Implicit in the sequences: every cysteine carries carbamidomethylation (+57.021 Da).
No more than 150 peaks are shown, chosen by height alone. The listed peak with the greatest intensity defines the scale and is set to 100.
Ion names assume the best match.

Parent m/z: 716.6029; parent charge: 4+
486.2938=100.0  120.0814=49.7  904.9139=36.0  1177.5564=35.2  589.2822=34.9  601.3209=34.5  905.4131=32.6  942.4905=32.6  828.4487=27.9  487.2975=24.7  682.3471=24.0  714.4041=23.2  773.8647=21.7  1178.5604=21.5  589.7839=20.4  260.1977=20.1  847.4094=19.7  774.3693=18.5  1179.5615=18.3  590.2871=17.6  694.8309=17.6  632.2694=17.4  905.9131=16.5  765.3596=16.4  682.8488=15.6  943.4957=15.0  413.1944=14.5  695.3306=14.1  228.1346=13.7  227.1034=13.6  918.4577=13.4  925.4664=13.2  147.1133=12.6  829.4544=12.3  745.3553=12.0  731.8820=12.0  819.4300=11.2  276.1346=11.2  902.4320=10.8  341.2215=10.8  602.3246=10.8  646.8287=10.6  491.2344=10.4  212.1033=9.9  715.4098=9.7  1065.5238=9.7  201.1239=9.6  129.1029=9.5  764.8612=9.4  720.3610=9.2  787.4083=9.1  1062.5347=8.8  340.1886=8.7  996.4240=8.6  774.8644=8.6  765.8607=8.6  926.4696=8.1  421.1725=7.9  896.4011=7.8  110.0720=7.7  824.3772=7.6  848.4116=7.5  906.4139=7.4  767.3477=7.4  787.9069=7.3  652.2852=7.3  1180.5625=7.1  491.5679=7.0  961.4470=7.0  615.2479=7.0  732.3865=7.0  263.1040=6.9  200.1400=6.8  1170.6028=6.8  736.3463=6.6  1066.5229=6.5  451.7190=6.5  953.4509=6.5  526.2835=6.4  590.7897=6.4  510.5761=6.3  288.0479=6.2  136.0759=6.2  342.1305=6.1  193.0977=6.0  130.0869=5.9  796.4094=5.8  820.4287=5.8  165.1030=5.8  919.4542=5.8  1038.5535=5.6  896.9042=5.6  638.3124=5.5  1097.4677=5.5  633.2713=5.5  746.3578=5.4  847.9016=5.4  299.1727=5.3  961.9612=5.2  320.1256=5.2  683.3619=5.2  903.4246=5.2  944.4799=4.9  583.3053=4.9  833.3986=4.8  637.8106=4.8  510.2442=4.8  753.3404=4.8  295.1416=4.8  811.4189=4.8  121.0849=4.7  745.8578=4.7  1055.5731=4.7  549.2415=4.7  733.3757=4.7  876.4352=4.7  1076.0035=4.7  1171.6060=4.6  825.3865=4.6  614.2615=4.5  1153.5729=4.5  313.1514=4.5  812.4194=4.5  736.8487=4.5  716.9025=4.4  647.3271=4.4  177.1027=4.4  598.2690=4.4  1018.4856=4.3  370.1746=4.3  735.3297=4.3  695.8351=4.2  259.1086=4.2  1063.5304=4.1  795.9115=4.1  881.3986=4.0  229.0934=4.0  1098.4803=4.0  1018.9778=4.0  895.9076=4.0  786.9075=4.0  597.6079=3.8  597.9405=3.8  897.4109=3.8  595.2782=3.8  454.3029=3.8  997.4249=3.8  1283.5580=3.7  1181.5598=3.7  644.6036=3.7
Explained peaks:
110.0720: H immonium
120.0814: F immonium
121.0849: F immonium isotope
129.1029: y1-H2O
130.0869: y1-NH3
147.1133: y1
200.1400: int. LN-CO
212.1033: int. PN
227.1034: int. PE
228.1346: int. LN
229.0934: int. NN
259.1086: b2-NH3
260.1977: y2
263.1040: int. FD
276.1346: b2
295.1416: int. PNT-H2O
313.1514: int. PNT
320.1256: int. GFD
340.1886: int. PEL
342.1305: int. DPE
370.1746: int. PNTG
413.1944: b3
421.1725: int. TGFD
486.2938: y4
487.2975: y4 isotope
526.2835: b4
583.3053: b5
589.2822: b10++
589.7839: b10++ isotope
590.2871: b10++ 2nd isotope
590.7897: b10++ 3rd isotope
601.3209: y5
602.3246: y5 isotope
632.2694: int. PNTGFD
633.2713: int. PNTGFD isotope
637.8106: b11++
638.3124: b11++ isotope
694.8309: b12++
695.3306: b12++ isotope
695.8351: b12++ 2nd isotope
714.4041: y6
715.4098: y6 isotope
720.3610: b6
736.3463: b13-H2O++
736.8487: b13-H2O++ isotope
745.3553: b13++
745.8578: b13++ isotope
746.3578: b13++ 2nd isotope
764.8612: b14-H2O++
765.3596: b14-NH3++
765.8607: b14-NH3++ isotope
773.8647: b14++
774.3693: b14++ isotope
774.8644: b14++ 2nd isotope
811.4189: y7-NH3
812.4194: y7-NH3 isotope
819.4300: b7
820.4287: b7 isotope
828.4487: y7
829.4544: y7 isotope
895.9076: b16-H2O++
896.4011: b16-NH3++
896.9042: b16-NH3++ isotope
897.4109: b16-NH3++ 2nd isotope
904.9139: b16++
905.4131: b16++ isotope
905.9131: b16++ 2nd isotope
906.4139: b16++ 3rd isotope
925.4664: y8-NH3
926.4696: y8-NH3 isotope
942.4905: y8
943.4957: y8 isotope
961.4470: b17++
1018.4856: b18++
1038.5535: y9-NH3
1055.5731: y9
1062.5347: b9
1063.5304: b9 isotope
1153.5729: y10-NH3
1170.6028: y10
1171.6060: y10 isotope
1177.5564: b10
1178.5604: b10 isotope
1179.5615: b10 2nd isotope
1180.5625: b10 3rd isotope
Candidates, best first:
* FQHIGHVGWDPNTGFDLNNLDPELK - 99%
PTMs: none | Chemical formula: C130H187N35O39 | Calculated mass: 2862.3725 Da | Mass error: +3.5 ppm | Intensity explained: 72% | Backbone bonds with an ion: 21 of 24 | Protein match: Actin nucleation-promoting factor WASL (WASL, O00401) | Precursor neutral mass: 2862.382 Da | Order not shown by the fragments: F1-Q2, G8-W9, P22-E23

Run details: Sample: Homo sapiens. Fragmentation | HCD.